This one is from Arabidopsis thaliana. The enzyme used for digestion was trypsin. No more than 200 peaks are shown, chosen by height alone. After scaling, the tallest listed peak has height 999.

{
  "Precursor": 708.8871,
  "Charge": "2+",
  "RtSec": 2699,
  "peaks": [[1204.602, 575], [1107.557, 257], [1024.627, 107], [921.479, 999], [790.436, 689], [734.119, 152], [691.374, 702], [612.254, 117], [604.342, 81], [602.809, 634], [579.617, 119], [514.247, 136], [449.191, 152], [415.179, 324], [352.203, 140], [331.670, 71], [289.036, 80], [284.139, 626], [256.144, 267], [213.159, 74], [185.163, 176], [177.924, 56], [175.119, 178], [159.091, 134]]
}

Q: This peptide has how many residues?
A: 13 residues.

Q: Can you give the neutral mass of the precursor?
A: Applying (m/z − 1.00728) × 2 yields 1415.760 Da.

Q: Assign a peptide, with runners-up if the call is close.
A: VLPWMVSSTGAIR, 0.99

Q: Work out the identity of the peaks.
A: 159.091 [immonium W], 175.119 [y1], 185.163 [a2], 213.159 [b2], 256.144 [internal PW-CO], 284.139 [internal PW], 415.179 [internal PWM], 514.247 [internal PWMV], 602.809 [y11²⁺], 604.342 [y6], 691.374 [y7], 790.436 [y8], 921.479 [y9], 1107.557 [y10], 1204.602 [y11]

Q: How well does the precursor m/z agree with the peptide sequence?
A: We calculate m/z 708.8870, so the error is +0.1 ppm.

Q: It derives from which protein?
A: Uncharacterized protein AT4g12070 (F16J13.140, Q9SZ72), residues 378 to 390 (shared; other genes: 4).